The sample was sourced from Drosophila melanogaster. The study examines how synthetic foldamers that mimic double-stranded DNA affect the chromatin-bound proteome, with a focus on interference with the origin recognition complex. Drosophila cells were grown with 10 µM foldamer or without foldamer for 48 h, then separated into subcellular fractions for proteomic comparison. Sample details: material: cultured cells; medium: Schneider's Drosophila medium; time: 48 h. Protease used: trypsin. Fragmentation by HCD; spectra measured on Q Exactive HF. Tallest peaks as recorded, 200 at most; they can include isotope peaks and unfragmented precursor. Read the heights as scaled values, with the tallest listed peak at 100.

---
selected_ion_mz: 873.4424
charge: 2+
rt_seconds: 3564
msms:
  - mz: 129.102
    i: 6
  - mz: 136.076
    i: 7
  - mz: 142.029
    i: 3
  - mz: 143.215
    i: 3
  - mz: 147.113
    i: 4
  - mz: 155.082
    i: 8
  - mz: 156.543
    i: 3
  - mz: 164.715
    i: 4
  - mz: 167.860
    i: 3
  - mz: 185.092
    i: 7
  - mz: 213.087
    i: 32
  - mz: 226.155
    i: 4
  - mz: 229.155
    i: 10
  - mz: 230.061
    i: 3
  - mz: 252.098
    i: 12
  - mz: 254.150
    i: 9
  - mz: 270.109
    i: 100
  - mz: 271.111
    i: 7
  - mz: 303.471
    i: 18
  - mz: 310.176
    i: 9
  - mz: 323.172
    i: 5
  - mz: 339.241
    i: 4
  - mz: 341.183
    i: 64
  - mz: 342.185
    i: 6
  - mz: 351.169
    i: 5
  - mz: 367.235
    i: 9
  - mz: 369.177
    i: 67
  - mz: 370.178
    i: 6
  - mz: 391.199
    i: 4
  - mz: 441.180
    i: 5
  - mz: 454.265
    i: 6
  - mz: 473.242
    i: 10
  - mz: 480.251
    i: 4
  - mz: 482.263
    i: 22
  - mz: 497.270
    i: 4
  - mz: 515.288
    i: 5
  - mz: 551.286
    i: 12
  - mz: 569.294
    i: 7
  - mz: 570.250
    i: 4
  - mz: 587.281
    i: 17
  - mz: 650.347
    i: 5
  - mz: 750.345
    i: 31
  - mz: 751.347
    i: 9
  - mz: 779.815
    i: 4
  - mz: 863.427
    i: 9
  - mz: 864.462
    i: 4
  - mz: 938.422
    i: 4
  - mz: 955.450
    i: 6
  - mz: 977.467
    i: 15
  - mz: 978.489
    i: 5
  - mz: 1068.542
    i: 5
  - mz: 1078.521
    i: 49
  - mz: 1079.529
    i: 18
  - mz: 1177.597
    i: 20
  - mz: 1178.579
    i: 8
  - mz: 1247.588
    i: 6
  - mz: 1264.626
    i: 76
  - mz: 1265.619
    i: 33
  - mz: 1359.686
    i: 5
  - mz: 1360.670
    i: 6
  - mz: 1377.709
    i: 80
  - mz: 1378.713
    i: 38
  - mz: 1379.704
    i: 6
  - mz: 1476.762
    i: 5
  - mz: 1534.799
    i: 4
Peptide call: DPGVISVTNIYNYYK
Posterior probability: 99%
Elemental formula: C81H120N18O25 | Calculated mass: 1744.8672 Da | Precursor mass error: +1.7 ppm | Intensity explained: 88% | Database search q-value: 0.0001 | Protein: Probable transaldolase (Taldo, Q9W1G0) | Position in protein: 211-225 | Species: Drosophila melanogaster | Measured neutral mass: 1744.870 Da | Order not shown by the fragments: D1-P2
Peak identities: y1-H2O = 129.10; imm. Y = 136.08; y1 = 147.11; PG internal = 155.08; a2 = 185.09; b2 = 213.09; b3-H2O = 252.10; PGV internal = 254.15; b3 = 270.11; b3 M+1 = 271.11; y2 = 310.18; a4 = 341.18; a4 M+1 = 342.19; b4-H2O = 351.17; PGVI internal = 367.24; b4 = 369.18; b4 M+1 = 370.18; NIY internal = 391.20; YNY internal = 441.18; a5 = 454.27; y3 = 473.24; b5 = 482.26; b6-H2O = 551.29; b6 = 569.29; y4-NH3 = 570.25; y4 = 587.28; b7-H2O = 650.35; y5 = 750.35; y5 M+1 = 751.35; y6 = 863.43; y7 = 977.47; y8 = 1078.52; y8 M+1 = 1079.53; y9 = 1177.60; y10-NH3 = 1247.59; y10 = 1264.63; y10 M+1 = 1265.62; y11-H2O = 1359.69; y11-NH3 = 1360.67; y11 = 1377.71; y11 M+1 = 1378.71; y12 = 1476.76